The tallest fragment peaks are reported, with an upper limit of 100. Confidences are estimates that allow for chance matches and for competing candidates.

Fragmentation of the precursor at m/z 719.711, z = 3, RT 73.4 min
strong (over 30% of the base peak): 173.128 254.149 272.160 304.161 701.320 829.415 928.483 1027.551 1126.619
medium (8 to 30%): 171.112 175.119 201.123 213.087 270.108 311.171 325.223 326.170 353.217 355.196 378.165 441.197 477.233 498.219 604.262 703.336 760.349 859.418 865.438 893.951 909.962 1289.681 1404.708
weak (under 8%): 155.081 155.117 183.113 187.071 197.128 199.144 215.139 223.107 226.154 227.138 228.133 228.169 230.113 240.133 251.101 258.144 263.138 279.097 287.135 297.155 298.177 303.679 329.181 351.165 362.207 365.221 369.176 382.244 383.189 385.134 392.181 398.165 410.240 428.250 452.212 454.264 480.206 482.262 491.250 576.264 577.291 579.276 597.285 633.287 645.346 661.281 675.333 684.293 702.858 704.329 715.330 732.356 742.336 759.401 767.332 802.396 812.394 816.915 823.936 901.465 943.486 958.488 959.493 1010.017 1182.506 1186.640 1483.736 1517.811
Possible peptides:
#1 GLTVGPDIDYVVVKPANDER (0.99)
Formula: C95H153N25O32 | Calculated mass: 2156.1113 Da | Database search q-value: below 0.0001 | Taxon: Streptococcus mutans | Precursor neutral mass: 2156.111 Da
Marked peaks:
155.081: int(GP)
171.112: b2
173.128: int(TV-28)
175.119: y1
183.113: int(TV-18)
197.128: int(LT-18)
199.144: int(VV)
201.123: int(TV)
213.087: int(PD)
215.139: int(LT)
226.154: int(KP)
228.169: int(VK)
240.133: int(TVG-18)
251.101: int(DY-28)
254.149: b3-18
258.144: int(TVG)
263.138: int(YV)
270.108: int(GPD)
272.160: b3
279.097: int(DY)
287.135: y2-17
304.161: y2
325.223: int(VKP)
326.170: int(PDI)
351.165: y6(2+)
353.217: b4-18
355.196: int(TVGP)
362.207: int(YVV)
369.176: int(VGPD)
378.165: int(DYV)
383.189: int(GPDI)
392.181: int(IDY)
398.165: int(PAND)
410.240: b5-18
428.250: b5
441.197: int(PDID)
477.233: int(DYVV)
491.250: int(IDYV)
604.262: y5
645.346: y11(2+)
684.293: y6-17
701.320: y6
702.858: y12(2+)
759.401: y13(2+)
812.394: y7-17
816.915: y14(2+)
829.415: y7
865.438: y15(2+)
893.951: y16(2+)
928.483: y8
943.486: y17(2+)
1027.551: y9
1126.619: y10
1289.681: y11
1404.708: y12

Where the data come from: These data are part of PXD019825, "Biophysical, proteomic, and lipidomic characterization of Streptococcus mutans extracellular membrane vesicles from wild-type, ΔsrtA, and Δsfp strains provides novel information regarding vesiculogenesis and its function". Sample from Streptococcus mutans serotype C. Sample conditions: material: cytoplasmic membrane; medium: Terleckyj defined medium; genotype: wild type. Enzyme used for proteolysis: trypsin. The experiment used Q Exactive HF as its mass spectrometer.